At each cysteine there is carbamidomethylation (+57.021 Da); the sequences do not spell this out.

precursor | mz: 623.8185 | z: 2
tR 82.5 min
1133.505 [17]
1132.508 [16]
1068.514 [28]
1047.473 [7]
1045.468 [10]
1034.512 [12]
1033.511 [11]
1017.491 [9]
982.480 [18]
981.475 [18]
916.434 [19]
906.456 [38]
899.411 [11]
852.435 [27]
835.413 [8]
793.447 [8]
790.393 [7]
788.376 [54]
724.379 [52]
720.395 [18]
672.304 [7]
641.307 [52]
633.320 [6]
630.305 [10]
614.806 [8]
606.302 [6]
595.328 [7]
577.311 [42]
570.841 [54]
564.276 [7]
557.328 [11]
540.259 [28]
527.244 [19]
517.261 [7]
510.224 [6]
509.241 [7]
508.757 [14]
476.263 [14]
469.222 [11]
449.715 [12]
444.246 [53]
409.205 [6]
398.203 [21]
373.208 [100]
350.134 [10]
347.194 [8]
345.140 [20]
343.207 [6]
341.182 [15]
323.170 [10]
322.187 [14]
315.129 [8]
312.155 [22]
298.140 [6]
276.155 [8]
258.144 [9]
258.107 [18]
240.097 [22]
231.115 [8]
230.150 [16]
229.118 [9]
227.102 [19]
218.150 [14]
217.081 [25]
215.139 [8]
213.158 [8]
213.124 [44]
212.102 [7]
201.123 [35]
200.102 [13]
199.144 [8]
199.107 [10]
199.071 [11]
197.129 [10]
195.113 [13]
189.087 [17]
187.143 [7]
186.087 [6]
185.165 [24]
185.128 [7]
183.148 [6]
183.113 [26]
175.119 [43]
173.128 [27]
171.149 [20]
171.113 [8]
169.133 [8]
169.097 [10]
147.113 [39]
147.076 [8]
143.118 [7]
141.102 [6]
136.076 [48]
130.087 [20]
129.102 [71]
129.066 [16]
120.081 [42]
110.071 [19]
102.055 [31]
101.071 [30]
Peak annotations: {"101.071": "imm. Q", "102.055": "imm. E", "129.102": "y1-18", "130.087": "y1-17", "136.076": "imm. Y", "147.113": "y1", "185.128": "a2", "195.113": "b2-18", "213.124": "b2", "258.144": "y2-18", "276.155": "y2", "298.140": "int. APE", "315.129": "int. QGE", "323.170": "b3-18", "341.182": "b3", "350.134": "int. GEY", "373.208": "y3", "398.203": "b4", "444.246": "y4", "508.757": "y9-18(2+)", "510.224": "b5-17", "527.244": "b5", "557.328": "y5", "672.304": "b6-18", "720.395": "y6", "906.456": "y8", "1017.491": "y9-17", "1034.512": "y9"}
Candidate: (fo)-LAQGEYIAPEK 85%
Theoretical neutral mass: 1245.6241 Da
Error: -1.3 ppm
Share of listed intensity explained: 36%
Backbone bonds with an ion: 9 of 10
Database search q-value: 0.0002
Residues the ladder does not order: L1-A2

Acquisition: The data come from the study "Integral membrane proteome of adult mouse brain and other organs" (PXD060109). Biological source: Mus musculus. Sample conditions: genotype: wild type; material: skeletal muscle; extract: integral membrane fraction (carbonate-extracted); time: adult. The proteins underwent trypsin digestion.